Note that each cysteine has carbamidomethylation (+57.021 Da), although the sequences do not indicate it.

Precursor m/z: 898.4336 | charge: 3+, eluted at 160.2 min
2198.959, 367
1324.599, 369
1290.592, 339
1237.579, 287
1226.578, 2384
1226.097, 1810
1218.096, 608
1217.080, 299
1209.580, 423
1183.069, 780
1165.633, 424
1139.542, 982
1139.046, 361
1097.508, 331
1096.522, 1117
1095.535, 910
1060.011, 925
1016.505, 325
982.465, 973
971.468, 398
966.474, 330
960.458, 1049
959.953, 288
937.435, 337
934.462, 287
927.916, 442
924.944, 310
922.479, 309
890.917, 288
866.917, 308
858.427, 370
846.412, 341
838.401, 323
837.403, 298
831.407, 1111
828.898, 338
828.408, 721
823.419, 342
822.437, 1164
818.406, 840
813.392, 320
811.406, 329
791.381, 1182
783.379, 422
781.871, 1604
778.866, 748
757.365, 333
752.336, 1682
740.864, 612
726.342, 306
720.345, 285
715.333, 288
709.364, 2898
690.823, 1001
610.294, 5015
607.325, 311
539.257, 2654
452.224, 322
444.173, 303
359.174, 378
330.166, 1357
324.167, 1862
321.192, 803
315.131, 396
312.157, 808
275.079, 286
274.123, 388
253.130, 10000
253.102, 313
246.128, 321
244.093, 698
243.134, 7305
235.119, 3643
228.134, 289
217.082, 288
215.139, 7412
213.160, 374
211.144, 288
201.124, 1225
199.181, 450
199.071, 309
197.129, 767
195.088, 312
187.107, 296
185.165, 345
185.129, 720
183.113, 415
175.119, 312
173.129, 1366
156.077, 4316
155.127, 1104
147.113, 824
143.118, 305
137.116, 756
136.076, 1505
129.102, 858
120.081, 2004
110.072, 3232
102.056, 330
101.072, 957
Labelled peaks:
mz,ion
156.077,y1 +H
253.130,y2 +P
324.167,y3 +A
452.224,y4 +Q
539.257,y5 +S
610.294,y6 +A
709.364,y7 +V
822.437,y8 +L
982.465,y9 +C
1096.522,y10 +N
838.401,y15++
866.917,y16++ +G
959.953,y18++ +AN[Deamidated]
1016.505,y19++ +L
1060.011,y20++ +S
1095.535,y21++ +A
1139.046,y22++ +S
1226.097,y24++ +SS
1290.592,y25++ +E
243.134,b2 +IE
330.166,b3 +S
846.412,b9
235.119,y2-H2O
858.427,y16-NH3++
1217.080,y24-H2O++
312.157,b3-H2O
757.365,b8-H2O
828.408,b9-H2O
927.916,b18-NH3++
215.139,a2
173.129,int SL-CO
183.113,int SL-H2O
185.129,int LA
185.165,int LV-CO
195.088,int GH
199.071,int ES-H2O
201.124,int SL
213.160,int LV
217.082,int ES
228.134,int LN
244.093,int AN[Deamidated]G
246.128,int CL-CO
274.123,int CL
275.079,int NC
101.072,imm Q
102.056,imm E
110.072,imm H
Match: IESSSASLAN[Deamidated]GHTLDLNCLVASQAPH
Assignment confidence: probable, 85%
Other possibilities: IESSSASLANGHTLDLN[Deamidated]CLVASQAPH (unlikely, 15%)
Modifications: deamidation on N10 | Error: +1.0 ppm | Bond coverage: 21 of 25 | Source protein: Basement membrane-specific heparan sulfate proteoglycan core protein (HSPG2, P98160) | Species: Homo sapiens | Observed mass: 2692.279 Da | Order not fixed by the main ion series: H12-L16

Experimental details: The material is from Homo sapiens. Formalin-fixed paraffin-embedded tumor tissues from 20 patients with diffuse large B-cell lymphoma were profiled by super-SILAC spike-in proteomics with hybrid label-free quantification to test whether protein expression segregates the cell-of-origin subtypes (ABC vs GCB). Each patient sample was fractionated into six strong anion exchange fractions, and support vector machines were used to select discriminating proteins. The sample: material: formalin-fixed paraffin-embedded tumor tissue; clinical group: diffuse large B-cell lymphoma; mixed: patient tumor and super-SILAC cell line standard; extract: tryptic peptides, strong anion exchange fractionation. Fragmented by HCD.